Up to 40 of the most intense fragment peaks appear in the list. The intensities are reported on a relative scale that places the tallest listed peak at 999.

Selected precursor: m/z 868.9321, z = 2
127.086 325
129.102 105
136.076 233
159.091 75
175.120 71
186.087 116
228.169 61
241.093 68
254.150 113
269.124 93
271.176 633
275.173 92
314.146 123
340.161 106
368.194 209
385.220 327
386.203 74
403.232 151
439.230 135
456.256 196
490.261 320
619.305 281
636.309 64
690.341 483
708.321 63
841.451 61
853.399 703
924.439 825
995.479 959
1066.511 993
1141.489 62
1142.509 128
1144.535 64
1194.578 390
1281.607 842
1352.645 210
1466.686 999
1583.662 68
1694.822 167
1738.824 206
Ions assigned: y15 at 1466.686, y11 at 1066.511, y10 at 995.479, y13 at 1281.607, y9 at 924.439, y8 at 853.399, b2 at 271.176, y7 at 690.341, y12 at 1194.578, b3 at 385.220, y5 at 490.261, y6 at 619.305, imm(Y) at 136.076, y14 at 1352.645, b3-NH3 at 368.194, b4 at 456.256, y4 at 403.232, b4-NH3 at 439.230, internal NA at 186.087, b2-NH3 at 254.150, y1-H2O at 129.102, y3 at 275.173, y4-NH3 at 386.203
Candidates, best first: {"VK[Carbamyl]NASQAAAYAESQGAK": 0.90}
Modified residues: carbamylation on K2
Calculated mass: 1735.8489 Da
Precursor mass error: +0.4 ppm
Share of listed intensity explained: 84%
Backbone bonds with an ion: 13 of 16
Species: Pseudomonas aeruginosa
Precursor neutral mass: 1735.850 Da
Order not shown by the fragments: V1-K2, G15-K17

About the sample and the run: The material is from Pseudomonas aeruginosa BWHPSA046. Conditions of this sample: strain: PAO1; material: total cell lysate; extract: streptavidin enrichment of desthiobiotin-clicked proteins. Cleaved with trypsin. Instrument for these spectra: Q Exactive Plus. Multiply charged fragments may be listed at their singly charged m/z, since the data were charge-deconvoluted.